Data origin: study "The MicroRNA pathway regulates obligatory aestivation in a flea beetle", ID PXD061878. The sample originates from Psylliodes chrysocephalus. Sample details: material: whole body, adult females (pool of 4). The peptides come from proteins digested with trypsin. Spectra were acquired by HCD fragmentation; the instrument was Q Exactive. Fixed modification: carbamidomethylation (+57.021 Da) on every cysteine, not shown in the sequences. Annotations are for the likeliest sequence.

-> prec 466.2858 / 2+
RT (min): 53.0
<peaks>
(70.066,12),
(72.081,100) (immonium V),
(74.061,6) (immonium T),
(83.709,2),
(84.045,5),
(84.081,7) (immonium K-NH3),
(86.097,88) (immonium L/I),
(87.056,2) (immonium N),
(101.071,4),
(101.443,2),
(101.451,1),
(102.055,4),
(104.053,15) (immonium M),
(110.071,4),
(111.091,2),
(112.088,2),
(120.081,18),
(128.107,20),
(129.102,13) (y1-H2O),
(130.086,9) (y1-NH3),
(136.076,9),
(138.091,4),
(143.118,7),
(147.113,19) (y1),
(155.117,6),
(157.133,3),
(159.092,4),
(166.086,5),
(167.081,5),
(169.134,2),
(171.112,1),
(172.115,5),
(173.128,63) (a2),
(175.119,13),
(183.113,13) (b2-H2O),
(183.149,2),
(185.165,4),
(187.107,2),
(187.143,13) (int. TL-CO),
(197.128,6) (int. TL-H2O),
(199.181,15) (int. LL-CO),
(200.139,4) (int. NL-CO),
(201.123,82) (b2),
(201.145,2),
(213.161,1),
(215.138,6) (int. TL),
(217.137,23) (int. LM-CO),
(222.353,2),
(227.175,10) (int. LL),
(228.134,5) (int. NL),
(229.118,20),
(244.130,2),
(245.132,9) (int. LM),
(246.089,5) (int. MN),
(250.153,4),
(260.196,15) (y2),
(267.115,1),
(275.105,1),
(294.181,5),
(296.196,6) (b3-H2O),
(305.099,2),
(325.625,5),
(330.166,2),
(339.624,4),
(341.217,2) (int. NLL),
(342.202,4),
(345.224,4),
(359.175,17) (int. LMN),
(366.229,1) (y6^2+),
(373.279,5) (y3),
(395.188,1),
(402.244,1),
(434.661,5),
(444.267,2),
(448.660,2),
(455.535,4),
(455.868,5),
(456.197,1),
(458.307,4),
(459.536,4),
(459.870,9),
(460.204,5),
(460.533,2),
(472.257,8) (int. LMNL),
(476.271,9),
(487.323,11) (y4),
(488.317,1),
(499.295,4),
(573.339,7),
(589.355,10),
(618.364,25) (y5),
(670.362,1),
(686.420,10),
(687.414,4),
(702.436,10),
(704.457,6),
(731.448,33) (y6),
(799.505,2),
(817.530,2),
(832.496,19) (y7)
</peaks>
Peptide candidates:
1. VTLMNLLK (99%)
Modified residues: none
Chemical formula: C42H78N10O11S
Bond coverage: 7 of 7
Source protein: MoaB/Mog domain-containing protein (PSYICH_LOCUS999, A0A9P0CEH3)
Residues: 414-421
Organism: Psylliodes chrysocephalus
Order not shown by the fragments: none